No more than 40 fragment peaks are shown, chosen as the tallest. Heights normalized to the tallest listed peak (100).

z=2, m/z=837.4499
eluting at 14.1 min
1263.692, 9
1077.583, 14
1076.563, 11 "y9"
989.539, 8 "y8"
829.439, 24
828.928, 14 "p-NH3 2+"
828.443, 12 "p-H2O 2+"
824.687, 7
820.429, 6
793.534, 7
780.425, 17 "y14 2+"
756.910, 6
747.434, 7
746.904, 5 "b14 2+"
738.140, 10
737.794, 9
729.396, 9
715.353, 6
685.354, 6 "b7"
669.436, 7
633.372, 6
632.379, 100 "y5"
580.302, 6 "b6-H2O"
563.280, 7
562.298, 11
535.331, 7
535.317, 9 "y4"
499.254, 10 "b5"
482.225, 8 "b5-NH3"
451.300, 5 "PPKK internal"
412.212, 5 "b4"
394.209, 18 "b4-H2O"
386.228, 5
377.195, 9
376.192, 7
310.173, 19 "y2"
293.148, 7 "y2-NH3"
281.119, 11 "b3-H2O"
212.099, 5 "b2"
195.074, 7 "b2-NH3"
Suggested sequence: NPSISVSTQQPPKKY (99%)
Modifications: none; Elemental formula: C74H120N20O24; Precursor mass error: +4.1 ppm; Intensity explained: 62%; Bond coverage: 10 of 14; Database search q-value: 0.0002; Protein's organism: Mus musculus; Measured neutral mass: 1672.885 Da; Residues the ladder does not order: S3-I4, T8-Q10, P12-K13

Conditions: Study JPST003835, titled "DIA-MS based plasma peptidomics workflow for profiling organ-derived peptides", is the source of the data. Sample origin: Mus musculus. Experimental condition: material: kidney; extract: endogenous peptide extract. Undigested sample; no protease applied. Instrument used: timsTOF HT.